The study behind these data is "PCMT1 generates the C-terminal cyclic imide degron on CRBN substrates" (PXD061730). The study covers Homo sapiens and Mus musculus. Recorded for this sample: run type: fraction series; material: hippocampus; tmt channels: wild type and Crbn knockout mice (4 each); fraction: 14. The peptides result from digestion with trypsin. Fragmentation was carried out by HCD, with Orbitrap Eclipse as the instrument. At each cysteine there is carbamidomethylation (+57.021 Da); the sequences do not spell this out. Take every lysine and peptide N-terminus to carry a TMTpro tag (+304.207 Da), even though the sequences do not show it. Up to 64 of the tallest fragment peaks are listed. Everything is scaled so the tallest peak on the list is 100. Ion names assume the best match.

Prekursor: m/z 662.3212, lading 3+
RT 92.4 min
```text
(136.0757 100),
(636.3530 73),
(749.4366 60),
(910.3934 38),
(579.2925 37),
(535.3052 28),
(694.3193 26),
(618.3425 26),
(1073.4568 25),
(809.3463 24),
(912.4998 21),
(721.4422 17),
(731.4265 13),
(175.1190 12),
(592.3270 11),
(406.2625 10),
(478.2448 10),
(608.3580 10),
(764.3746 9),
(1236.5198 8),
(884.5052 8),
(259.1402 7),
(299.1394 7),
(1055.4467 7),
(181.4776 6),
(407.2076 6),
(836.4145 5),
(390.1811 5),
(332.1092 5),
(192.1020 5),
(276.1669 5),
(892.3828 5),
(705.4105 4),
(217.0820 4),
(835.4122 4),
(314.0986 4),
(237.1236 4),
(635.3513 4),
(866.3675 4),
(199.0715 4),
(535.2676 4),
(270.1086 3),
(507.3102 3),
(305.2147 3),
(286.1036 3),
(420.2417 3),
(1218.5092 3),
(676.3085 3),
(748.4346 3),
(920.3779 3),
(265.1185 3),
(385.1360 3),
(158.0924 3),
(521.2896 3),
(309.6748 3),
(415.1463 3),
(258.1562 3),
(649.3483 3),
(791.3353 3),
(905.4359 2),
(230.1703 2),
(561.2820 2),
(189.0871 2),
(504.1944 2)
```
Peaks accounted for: imm(Y) (136.0757), b3 (636.3530), b4 (749.4366), y8 (910.3934), y5 (579.2925), b2 (535.3052), y6 (694.3193), b3-H2O (618.3425), y9 (1073.4568), y7 (809.3463), b5 (912.4998), a4 (721.4422), b4-H2O (731.4265), y1 (175.1190), b1 (406.2625), y4 (478.2448), a3 (608.3580), y10 (1236.5198), a5 (884.5052), y2-NH3 (259.1402), y9-H2O (1055.4467), y3 (407.2076), y3-NH3 (390.1811), int TDD (332.1092), y2 (276.1669), y8-H2O (892.3828), int TD (217.0820), int TDD-H2O (314.0986), int YT-CO (237.1236), int TD-H2O (199.0715), a2 (507.3102), intact tag (305.2147), y10-H2O (1218.5092), y6-H2O (676.3085), int YT (265.1185), y1-NH3 (158.0924), y2-H2O (258.1562), y7-H2O (791.3353), y5-H2O (561.2820), int TD-CO (189.0871)
Peptide call: TETLYYTDDTAMTR (99%)
Mods: only the fixed ones
Molecular formula: C79[13C]7H134N18[15N]2O31S
Calculated mass: 1983.9420 Da
Explained intensity: 86%
Cleavages seen: 13 of 13
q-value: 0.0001
Species: Mus musculus
Precursor neutral mass: 1983.942 Da
Order taken from the database: none